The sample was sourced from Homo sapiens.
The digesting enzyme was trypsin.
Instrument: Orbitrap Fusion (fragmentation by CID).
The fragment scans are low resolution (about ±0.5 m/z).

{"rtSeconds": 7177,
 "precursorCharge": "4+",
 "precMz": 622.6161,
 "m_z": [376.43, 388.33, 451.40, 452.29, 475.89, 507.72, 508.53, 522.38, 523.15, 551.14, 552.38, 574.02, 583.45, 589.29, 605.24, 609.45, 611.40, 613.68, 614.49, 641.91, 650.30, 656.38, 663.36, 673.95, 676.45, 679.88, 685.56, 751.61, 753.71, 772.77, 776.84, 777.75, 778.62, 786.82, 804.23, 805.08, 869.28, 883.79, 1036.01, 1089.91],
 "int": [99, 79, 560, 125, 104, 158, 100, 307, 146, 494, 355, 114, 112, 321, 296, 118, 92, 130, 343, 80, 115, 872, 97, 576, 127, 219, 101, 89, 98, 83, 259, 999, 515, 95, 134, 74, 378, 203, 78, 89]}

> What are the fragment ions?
[(451.40, "y1"), (614.49, "y2"), (751.61, "y3"), (376.43, "y3^2"), (777.75, "y7^2"), (1036.01, "y12^2"), (676.45, "b3"), (869.28, "b10^2"), (679.88, "b12^3"), (641.91, "y11-H2O^3"), (452.29, "y1+i")]

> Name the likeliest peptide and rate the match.
(tmtpro)-IEELGSELK(tmtpro)EHYK(tmtpro)
Chance of being right: 99%

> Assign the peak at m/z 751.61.
m/z 751.61, ion y3, the last 3 residues (HYK), charge 1+.

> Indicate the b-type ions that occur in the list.
b3, b10 and b12.

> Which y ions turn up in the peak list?
y1, y2, y3, y7 and y12.

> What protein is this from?
DNA polymerase alpha subunit B (POLA2, Q14181), residues 224 to 236.